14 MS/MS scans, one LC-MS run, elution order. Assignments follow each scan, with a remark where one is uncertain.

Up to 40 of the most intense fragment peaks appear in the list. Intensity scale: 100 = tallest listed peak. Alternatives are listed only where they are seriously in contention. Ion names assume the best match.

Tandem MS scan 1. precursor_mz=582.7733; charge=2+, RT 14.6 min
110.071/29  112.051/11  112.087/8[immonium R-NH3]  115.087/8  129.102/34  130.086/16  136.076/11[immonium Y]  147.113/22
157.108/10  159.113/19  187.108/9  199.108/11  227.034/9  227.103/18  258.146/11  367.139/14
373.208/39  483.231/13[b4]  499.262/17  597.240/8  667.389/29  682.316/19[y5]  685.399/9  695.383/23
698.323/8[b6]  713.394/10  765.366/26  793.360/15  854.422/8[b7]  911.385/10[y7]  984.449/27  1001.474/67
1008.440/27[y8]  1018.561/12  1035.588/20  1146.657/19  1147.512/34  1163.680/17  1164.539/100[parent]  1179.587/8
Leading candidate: RPNDTNREY
Match confidence: 90%
Not ruled out: none
Share of listed intensity explained: 25%
Protein's organism: Homo sapiens
Precursor neutral mass: 1163.532 Da

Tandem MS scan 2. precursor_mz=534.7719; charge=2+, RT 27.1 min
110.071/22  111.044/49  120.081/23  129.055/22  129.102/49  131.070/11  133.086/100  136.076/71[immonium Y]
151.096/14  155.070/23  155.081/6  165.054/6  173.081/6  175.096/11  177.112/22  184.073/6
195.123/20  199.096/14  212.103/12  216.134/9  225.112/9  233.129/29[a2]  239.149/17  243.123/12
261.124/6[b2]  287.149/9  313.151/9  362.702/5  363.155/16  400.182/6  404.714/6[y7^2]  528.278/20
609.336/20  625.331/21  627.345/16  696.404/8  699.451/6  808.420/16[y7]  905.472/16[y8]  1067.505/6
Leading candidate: YPPNTSKVY
Match confidence: 90%
Not ruled out: none
Share of listed intensity explained: 19%
Protein's organism: Homo sapiens
Precursor neutral mass: 1067.529 Da

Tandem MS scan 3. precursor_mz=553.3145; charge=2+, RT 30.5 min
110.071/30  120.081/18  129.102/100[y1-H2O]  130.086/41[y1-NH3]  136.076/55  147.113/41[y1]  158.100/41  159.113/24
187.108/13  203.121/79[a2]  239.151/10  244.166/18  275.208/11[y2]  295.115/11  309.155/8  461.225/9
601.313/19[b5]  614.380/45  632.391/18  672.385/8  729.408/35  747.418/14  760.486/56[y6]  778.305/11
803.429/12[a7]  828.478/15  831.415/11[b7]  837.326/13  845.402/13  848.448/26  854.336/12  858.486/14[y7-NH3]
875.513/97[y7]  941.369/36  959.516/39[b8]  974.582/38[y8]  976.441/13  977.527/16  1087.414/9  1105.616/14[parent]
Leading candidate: MVDVRVMKK
Match confidence: 99%
Not ruled out: none
Share of listed intensity explained: 52%
Protein's organism: Homo sapiens
Precursor neutral mass: 1104.614 Da

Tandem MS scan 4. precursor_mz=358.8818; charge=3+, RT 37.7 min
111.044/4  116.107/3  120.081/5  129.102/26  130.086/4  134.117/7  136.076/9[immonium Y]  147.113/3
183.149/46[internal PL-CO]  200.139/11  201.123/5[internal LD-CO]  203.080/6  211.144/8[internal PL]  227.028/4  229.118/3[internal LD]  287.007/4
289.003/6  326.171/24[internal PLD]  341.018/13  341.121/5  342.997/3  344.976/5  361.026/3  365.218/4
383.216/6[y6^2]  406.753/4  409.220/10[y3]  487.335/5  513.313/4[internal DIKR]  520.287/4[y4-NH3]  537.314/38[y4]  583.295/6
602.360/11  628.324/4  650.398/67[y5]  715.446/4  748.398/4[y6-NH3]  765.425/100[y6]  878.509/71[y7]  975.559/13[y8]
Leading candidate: VPLDIKRAY
Match confidence: 99%
Not ruled out: none
Share of listed intensity explained: 73%
Protein's organism: Homo sapiens
Precursor neutral mass: 1073.624 Da

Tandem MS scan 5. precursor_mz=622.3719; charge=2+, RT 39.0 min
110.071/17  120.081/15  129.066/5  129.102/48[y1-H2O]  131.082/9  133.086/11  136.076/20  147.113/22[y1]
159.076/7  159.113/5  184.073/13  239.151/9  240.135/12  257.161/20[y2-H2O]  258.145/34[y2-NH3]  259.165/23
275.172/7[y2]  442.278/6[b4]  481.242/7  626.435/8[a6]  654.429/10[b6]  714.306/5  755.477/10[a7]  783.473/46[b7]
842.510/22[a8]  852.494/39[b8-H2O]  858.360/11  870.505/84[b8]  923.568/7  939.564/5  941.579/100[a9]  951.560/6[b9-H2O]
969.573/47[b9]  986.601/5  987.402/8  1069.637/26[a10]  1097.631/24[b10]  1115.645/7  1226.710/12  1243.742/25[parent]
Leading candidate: ATIRVLESVQK
Match confidence: 99%
Not ruled out: none
Share of listed intensity explained: 73%
Protein's organism: Homo sapiens
Precursor neutral mass: 1242.729 Da

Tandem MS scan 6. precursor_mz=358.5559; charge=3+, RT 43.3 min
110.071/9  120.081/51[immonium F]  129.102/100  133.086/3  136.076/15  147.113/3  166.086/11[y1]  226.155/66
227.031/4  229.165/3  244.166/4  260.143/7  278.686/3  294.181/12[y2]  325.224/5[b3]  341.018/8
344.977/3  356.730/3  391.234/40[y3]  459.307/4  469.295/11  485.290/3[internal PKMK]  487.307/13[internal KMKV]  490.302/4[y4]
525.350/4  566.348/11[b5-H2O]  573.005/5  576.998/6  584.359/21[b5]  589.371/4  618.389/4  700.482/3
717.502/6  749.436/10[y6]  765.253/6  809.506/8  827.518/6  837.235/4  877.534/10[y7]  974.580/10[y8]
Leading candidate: VPKMKVPKF
Match confidence: 99%
Not ruled out: none
Share of listed intensity explained: 40%
Protein's organism: Homo sapiens
Precursor neutral mass: 1072.646 Da

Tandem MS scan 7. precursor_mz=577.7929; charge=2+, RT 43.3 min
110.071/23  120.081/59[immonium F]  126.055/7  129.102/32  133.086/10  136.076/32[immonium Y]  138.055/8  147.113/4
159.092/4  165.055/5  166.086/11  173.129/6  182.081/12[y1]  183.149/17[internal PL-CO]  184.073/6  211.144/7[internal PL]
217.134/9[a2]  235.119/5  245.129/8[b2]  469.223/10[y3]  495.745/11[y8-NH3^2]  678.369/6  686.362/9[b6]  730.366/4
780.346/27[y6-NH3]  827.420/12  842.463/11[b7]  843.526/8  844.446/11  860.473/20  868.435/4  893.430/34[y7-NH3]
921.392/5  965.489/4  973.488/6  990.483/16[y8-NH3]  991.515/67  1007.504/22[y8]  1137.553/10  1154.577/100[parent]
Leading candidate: FPLGRDRMY
Match confidence: 99%
Not ruled out: none
Share of listed intensity explained: 58%
Protein's organism: Homo sapiens
Precursor neutral mass: 1153.571 Da

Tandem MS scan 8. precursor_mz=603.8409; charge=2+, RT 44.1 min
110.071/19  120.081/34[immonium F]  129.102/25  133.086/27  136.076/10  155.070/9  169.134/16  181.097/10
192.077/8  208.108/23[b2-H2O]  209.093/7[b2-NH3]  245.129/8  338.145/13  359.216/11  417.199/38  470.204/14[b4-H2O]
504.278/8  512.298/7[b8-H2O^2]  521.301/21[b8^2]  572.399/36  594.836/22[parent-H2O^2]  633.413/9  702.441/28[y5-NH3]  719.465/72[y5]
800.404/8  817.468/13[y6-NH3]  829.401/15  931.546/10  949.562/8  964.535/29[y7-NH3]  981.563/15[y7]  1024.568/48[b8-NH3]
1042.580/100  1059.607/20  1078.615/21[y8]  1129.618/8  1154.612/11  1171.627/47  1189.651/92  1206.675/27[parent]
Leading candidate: QPFDKRLRF
Match confidence: 99%
Not ruled out: none
Share of listed intensity explained: 40%
Protein's organism: Homo sapiens
Precursor neutral mass: 1205.667 Da

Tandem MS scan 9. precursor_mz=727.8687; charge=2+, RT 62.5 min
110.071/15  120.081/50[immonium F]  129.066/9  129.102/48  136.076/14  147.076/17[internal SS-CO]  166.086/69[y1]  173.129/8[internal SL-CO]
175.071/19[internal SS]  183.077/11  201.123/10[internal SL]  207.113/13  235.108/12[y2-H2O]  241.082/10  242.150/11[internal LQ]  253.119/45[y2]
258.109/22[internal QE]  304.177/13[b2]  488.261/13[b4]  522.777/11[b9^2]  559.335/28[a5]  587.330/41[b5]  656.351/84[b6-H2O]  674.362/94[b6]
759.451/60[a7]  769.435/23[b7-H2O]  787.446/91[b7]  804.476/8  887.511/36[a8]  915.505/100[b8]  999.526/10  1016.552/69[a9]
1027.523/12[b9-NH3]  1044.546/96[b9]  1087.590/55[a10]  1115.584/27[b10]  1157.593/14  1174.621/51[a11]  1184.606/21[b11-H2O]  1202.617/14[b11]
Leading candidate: RFPSVSLQEASSF
Match confidence: 99%
Not ruled out: none
Share of listed intensity explained: 89%
Protein's organism: Homo sapiens
Precursor neutral mass: 1453.723 Da

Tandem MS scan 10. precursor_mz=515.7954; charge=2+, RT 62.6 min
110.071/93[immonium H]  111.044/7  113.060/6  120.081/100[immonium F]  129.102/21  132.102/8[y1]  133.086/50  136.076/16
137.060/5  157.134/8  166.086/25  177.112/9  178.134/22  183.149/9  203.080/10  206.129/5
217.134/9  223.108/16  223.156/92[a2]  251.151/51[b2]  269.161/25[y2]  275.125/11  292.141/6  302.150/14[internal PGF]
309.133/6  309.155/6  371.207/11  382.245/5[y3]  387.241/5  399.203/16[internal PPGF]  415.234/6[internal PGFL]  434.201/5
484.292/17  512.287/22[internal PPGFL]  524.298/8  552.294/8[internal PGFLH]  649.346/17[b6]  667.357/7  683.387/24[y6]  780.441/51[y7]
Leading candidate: HLPPGFLHL
Match confidence: 85%
Not ruled out: something unlisted, 15%
Share of listed intensity explained: 64%
Protein's organism: Homo sapiens
Precursor neutral mass: 1029.576 Da

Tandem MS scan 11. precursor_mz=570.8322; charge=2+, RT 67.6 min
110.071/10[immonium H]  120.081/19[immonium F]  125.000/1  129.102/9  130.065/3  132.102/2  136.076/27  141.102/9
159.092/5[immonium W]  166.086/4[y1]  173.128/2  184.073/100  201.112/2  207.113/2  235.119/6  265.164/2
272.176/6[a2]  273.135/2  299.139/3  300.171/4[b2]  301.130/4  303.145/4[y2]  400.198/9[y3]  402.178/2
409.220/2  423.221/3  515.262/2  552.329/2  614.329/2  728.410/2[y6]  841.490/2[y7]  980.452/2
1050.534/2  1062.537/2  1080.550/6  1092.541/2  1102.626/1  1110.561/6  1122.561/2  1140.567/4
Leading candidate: IWISKLPHF
Match confidence: 99%
Not ruled out: none
Share of listed intensity explained: 23%
Protein's organism: Homo sapiens
Precursor neutral mass: 1139.650 Da

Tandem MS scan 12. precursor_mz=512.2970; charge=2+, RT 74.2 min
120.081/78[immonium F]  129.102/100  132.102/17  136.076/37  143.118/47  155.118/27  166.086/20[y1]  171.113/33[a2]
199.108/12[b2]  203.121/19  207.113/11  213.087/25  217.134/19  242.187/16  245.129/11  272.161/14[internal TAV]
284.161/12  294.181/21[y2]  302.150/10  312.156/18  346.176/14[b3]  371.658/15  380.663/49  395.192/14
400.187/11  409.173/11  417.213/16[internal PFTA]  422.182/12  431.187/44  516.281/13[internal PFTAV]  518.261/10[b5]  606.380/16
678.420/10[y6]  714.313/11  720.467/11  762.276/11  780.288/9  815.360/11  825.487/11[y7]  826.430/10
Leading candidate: TPFTAVLKF
Match confidence: 99%
Not ruled out: none
Share of listed intensity explained: 29%
Protein's organism: Homo sapiens
Precursor neutral mass: 1022.579 Da

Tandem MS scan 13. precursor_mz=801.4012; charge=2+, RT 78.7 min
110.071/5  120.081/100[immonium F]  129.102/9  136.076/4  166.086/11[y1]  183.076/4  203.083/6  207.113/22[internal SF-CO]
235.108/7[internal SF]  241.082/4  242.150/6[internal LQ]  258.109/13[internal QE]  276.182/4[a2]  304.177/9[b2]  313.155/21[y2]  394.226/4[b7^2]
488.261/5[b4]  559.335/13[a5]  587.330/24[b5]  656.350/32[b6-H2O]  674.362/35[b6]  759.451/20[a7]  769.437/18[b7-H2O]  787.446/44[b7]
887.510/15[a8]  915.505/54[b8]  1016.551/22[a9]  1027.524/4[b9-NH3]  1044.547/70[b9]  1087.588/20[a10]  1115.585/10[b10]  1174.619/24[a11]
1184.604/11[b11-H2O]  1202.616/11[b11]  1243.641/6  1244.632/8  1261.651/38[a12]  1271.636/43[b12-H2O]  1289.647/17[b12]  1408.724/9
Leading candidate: RFPSVSLQEASSFF
Match confidence: 99%
Not ruled out: none
Share of listed intensity explained: 93%
Protein's organism: Homo sapiens
Precursor neutral mass: 1600.788 Da

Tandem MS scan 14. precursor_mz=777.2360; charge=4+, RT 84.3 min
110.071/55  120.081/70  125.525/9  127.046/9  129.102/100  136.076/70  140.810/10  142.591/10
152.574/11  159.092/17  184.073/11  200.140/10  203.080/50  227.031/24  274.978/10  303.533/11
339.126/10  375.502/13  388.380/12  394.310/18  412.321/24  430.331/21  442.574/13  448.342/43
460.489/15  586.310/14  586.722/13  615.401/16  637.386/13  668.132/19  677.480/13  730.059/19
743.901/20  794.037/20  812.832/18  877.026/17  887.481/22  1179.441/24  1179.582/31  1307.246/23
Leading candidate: not identified
Precursor neutral mass: 3104.915 Da

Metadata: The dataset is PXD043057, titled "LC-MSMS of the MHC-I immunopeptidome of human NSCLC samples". Sample origin: Homo sapiens. The sample: material: lung tumor tissue; clinical group: non-small cell lung carcinoma; extract: MHC class I immunoprecipitation (W6/32), eluted peptides. Digestion: none; peptides measured without protease treatment. Measured on orbitrap.